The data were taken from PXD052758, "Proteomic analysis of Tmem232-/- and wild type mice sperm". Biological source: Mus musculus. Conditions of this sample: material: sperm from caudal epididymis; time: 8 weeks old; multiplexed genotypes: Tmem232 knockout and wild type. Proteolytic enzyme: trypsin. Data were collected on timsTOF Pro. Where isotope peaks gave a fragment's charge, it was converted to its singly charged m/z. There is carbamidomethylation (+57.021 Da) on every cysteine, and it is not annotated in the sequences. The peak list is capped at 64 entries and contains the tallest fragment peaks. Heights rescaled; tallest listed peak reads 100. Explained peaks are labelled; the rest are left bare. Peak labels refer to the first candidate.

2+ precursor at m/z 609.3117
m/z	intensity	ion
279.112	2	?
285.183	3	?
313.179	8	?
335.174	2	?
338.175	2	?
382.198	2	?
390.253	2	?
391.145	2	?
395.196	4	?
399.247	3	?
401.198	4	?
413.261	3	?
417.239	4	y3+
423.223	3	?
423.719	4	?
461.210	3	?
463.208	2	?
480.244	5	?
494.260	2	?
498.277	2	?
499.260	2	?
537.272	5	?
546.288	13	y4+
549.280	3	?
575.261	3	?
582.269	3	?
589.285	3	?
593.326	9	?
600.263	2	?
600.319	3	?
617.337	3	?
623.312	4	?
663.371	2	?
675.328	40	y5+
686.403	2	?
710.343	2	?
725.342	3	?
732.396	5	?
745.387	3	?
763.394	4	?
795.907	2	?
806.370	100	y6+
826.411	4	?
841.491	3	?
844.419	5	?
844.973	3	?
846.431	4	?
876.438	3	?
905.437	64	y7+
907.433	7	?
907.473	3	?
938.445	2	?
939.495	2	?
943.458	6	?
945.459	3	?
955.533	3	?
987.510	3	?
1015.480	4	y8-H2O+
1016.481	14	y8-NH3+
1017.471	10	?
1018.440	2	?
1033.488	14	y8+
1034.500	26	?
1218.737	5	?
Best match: ALQVMEEELR
ID confidence: 99%
PTMs: none; Molecular formula: C51H88N14O18S; Monoisotopic mass: 1216.6122 Da; Explained intensity: 54%; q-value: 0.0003; Protein match: Golgb1 protein (Golgb1, B2RWW2); Protein positions: 2910-2919; Protein's organism: Mus musculus; Residues the ladder does not order: A1-L2, E8-R10